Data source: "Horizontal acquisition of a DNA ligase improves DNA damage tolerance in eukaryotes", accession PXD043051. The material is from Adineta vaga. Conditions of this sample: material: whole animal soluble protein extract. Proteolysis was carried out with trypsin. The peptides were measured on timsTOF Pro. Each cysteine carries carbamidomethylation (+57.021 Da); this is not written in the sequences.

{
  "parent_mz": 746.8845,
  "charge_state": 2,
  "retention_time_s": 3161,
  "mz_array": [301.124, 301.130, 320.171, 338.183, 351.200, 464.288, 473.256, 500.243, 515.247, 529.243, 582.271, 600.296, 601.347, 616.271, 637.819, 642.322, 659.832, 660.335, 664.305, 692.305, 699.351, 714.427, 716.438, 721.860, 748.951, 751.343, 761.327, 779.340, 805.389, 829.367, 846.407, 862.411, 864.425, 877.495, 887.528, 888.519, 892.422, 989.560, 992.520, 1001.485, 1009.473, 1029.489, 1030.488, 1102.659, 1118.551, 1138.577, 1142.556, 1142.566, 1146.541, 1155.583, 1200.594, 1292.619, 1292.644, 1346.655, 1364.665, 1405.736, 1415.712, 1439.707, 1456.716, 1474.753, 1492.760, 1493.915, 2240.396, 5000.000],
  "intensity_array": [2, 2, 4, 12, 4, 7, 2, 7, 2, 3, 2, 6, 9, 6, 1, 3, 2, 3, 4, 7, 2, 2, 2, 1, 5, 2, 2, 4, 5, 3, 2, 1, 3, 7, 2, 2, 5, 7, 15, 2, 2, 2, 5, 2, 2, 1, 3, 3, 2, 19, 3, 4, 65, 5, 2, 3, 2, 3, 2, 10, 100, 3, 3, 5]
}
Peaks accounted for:
  1492.760 precursor
  1292.644 y_10
  1155.583 y_9
  992.520 y_8
  338.183 b_3
  601.347 y_5
  877.495 y_7
  464.288 y_4
  616.271 b_5
  600.296 b_10++
  892.422 b_7
  1346.655 b_11
  351.200 y_3
  320.171 b_3-H2O
  779.340 b_6
  529.243 internal LHYD
  864.425 a_7
  1405.736 y_11
  1142.566 b_9
  515.247 b_8++
  751.343 a_6
  1001.485 a_8
  1029.489 b_8
  301.130 internal HY
  714.427 y_6
  761.327 b_6-H2O
  637.819 y_10-H2O++
Top hit: SLHYDYLHLGFK (high, 99%)
Mods: none | Elemental formula: C72H101N17O18 | Calculated mass: 1491.7510 Da | Mass error: +2.3 ppm | Explained intensity: 72% | Bonds covered: 11 of 11 | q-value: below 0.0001 | Order taken from the database: none